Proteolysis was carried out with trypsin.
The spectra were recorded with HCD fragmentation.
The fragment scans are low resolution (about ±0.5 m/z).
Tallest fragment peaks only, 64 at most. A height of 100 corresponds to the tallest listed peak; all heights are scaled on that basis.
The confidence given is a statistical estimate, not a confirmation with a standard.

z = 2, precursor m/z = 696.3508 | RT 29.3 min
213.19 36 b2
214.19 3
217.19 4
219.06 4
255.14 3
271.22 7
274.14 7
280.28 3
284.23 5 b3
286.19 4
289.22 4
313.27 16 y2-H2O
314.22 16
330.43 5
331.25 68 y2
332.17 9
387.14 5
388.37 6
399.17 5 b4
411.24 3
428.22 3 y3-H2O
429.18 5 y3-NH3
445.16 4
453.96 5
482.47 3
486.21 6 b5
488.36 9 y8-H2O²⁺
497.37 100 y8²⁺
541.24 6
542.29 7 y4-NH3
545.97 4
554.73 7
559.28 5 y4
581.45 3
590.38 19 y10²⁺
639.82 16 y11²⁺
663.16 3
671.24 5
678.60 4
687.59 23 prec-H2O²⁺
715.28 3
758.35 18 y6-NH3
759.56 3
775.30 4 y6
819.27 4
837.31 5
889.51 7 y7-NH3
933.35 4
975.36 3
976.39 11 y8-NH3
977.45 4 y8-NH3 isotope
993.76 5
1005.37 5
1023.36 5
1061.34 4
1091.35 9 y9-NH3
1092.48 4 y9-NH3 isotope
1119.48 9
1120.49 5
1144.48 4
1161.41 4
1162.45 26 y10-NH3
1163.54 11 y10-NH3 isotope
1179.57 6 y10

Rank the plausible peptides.
LVADSMSELDRR
Confidence: 0.99

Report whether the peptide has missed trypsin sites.
The chain stayed uncut after R11, which makes 1.

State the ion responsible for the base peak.
m/z 497.37 is y8²⁺: the last 8 residues (SMSELDRR), charge 2+.

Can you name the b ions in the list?
b2, b3, b4 and b5.

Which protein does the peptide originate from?
Uncharacterized protein YceH (yceH, O34833), residues 273 to 284.